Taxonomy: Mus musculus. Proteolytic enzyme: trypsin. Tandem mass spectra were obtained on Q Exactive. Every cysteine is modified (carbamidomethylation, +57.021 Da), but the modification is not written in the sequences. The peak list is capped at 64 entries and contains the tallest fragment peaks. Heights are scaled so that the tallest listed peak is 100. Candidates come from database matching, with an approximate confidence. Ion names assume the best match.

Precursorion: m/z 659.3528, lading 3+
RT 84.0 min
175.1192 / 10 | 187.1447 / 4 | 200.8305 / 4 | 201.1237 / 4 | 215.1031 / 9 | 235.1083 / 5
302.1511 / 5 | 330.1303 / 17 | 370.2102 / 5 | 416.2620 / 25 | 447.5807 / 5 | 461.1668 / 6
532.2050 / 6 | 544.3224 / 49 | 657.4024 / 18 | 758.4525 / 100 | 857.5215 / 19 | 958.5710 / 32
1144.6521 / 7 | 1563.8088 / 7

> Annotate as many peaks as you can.
m/z 175.1192: y1
m/z 201.1237: internal TV
m/z 215.1031: b2
m/z 330.1303: b3
m/z 370.2102: internal LAGQ
m/z 416.2620: y4
m/z 544.3224: y5
m/z 657.4024: y6
m/z 758.4525: y7
m/z 857.5215: y8
m/z 958.5710: y9

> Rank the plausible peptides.
VDDFTALAGQTVTLQAAVR
Confidence: secure